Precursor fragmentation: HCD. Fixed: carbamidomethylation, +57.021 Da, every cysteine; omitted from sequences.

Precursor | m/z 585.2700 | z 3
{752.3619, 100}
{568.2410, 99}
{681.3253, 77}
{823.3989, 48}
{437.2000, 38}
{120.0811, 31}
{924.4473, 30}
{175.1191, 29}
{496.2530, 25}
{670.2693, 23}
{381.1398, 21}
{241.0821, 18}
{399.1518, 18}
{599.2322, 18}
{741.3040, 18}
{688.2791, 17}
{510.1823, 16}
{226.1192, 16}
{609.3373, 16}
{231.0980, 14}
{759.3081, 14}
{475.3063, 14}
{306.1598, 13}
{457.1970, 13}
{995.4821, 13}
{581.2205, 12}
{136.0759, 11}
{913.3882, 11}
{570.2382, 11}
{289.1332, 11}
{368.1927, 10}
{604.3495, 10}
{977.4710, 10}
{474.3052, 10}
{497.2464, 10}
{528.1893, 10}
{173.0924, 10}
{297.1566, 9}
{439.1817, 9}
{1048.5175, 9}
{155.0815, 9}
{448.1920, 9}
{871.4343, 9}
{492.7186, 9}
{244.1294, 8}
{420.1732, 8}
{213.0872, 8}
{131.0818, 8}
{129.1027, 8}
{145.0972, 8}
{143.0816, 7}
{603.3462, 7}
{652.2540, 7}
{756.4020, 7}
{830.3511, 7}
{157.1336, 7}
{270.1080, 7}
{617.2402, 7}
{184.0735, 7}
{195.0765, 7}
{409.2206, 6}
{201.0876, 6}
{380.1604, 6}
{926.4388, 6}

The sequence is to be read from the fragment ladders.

The 3+ precursor at m/z 585.2700 corresponds to a neutral mass of 1752.788 Da.

From the C-terminus, the y series, with water plus one proton (19.018) as its origin:
y1 175.1191: +156.1013 = R
y2 306.1598: +131.0407 = M
y3 437.2000: +131.0402 = M
y4 568.2410: +131.0410 = M
y5 681.3253: +113.0843 = L/I
y6 752.3619: +71.0366 = A
y7 823.3989: +71.0370 = A
y8 924.4473: +101.0484 = T
y9 995.4821: +71.0348 = A
MH+ minus the last y ion: 758.31 = residues not identified by this step

The b ladder begins at 1.007 (a proton) and is read from the N-terminus:
b? 617.2402: +616.2329 = residues not identified by this step
b? 688.2791: +71.0389 = A
b? 830.3511: +142.0720 = a gap consistent with A + A

From b 688.2791, y 995.4821 and the neutral mass: 71.04 = A

The steps fix {616.2329}AAATAALMMMR, where a mass stands for residues that they leave open. L is written for L/I.

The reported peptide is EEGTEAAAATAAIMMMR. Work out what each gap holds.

616.2329 = EEGTEA (calculated 616.234)
The whole peptide comes to 1752.784 Da, against 1752.788 measured.

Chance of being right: 0.99
Fragment ions:
m/z 175.1191: y1
m/z 306.1598: y2
m/z 437.2000: y3
m/z 568.2410: y4
m/z 681.3253: y5
m/z 752.3619: y6
m/z 823.3989: y7
m/z 924.4473: y8
m/z 995.4821: y9
m/z 617.2402: b6
m/z 688.2791: b7
m/z 830.3511: b9
m/z 289.1332: y2-NH3
m/z 420.1732: y3-NH3
m/z 977.4710: y9-H2O
m/z 1048.5175: y10-H2O
m/z 241.0821: b2-H2O
m/z 399.1518: b4-H2O
m/z 528.1893: b5-H2O
m/z 599.2322: b6-H2O
m/z 670.2693: b7-H2O
m/z 741.3040: b8-H2O
m/z 913.3882: b10-H2O
m/z 231.0980: a2
m/z 143.0816: AA internal
m/z 145.0972: AT-CO internal
m/z 155.0815: AT-H2O internal
m/z 173.0924: AT internal
m/z 201.0876: EA internal
m/z 226.1192: AAT-H2O internal
m/z 244.1294: AAT internal